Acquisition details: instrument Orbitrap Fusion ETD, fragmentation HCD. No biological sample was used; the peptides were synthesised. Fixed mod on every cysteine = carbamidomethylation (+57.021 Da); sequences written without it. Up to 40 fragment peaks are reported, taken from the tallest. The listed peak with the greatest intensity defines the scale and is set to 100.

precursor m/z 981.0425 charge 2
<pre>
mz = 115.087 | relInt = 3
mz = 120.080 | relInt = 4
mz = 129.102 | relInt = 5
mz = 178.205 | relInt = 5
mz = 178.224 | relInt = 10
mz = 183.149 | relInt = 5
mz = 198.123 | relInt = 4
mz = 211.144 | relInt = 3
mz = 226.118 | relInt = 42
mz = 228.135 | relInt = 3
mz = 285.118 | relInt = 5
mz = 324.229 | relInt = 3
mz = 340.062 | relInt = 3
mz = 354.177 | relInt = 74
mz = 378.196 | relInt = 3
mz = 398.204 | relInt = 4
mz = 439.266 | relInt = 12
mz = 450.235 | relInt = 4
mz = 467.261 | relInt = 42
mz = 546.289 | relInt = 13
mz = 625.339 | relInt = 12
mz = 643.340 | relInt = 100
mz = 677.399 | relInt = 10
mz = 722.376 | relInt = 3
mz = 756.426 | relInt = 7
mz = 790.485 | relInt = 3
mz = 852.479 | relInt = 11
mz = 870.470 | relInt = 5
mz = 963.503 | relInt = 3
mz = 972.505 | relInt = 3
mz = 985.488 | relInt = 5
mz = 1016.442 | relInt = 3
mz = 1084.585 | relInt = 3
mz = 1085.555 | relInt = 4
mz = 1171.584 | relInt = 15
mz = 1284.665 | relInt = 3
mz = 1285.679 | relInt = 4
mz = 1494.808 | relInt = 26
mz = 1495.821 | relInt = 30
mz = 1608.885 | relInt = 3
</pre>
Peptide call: PQQLPIISVDNLPPASSGK
Confidence: 99%
Error: +3.8 ppm
Termini: one end was not made by the enzyme
Residues the ladder does not order: P1-Q2, P5-I6, S8-V9, P14-A15, S16-K19
Identified fragments:
<pre>
mz = 115.087 | relInt = 3 | id = unknown
mz = 120.080 | relInt = 4 | id = unknown
mz = 129.102 | relInt = 5 | id = y(1)-H2O+
mz = 178.205 | relInt = 5 | id = unknown
mz = 178.224 | relInt = 10 | id = unknown
mz = 183.149 | relInt = 5 | id = internal LP-CO
mz = 198.123 | relInt = 4 | id = a(2)+
mz = 211.144 | relInt = 3 | id = internal LP
mz = 226.118 | relInt = 42 | id = b(2)+
mz = 228.135 | relInt = 3 | id = internal NL
mz = 285.118 | relInt = 5 | id = unknown
mz = 324.229 | relInt = 3 | id = internal LPI
mz = 340.062 | relInt = 3 | id = unknown
mz = 354.177 | relInt = 74 | id = b(3)+
mz = 378.196 | relInt = 3 | id = y(4)+
mz = 398.204 | relInt = 4 | id = unknown
mz = 439.266 | relInt = 12 | id = a(4)+
mz = 450.235 | relInt = 4 | id = b(4)-NH3+
mz = 467.261 | relInt = 42 | id = b(4)+
mz = 546.289 | relInt = 13 | id = y(6)+
mz = 625.339 | relInt = 12 | id = y(7)-H2O+
mz = 643.340 | relInt = 100 | id = y(7)+
mz = 677.399 | relInt = 10 | id = b(6)+
mz = 722.376 | relInt = 3 | id = unknown
mz = 756.426 | relInt = 7 | id = y(8)+
mz = 790.485 | relInt = 3 | id = b(7)+
mz = 852.479 | relInt = 11 | id = unknown
mz = 870.470 | relInt = 5 | id = y(9)+
mz = 963.503 | relInt = 3 | id = unknown
mz = 972.505 | relInt = 3 | id = p-NH3++
mz = 985.488 | relInt = 5 | id = y(10)+
mz = 1016.442 | relInt = 3 | id = unknown
mz = 1084.585 | relInt = 3 | id = unknown
mz = 1085.555 | relInt = 4 | id = unknown
mz = 1171.584 | relInt = 15 | id = y(12)+
mz = 1284.665 | relInt = 3 | id = y(13)+
mz = 1285.679 | relInt = 4 | id = y(13)+ iso1
mz = 1494.808 | relInt = 26 | id = y(15)+
mz = 1495.821 | relInt = 30 | id = b(14)-NH3+
mz = 1608.885 | relInt = 3 | id = unknown
</pre>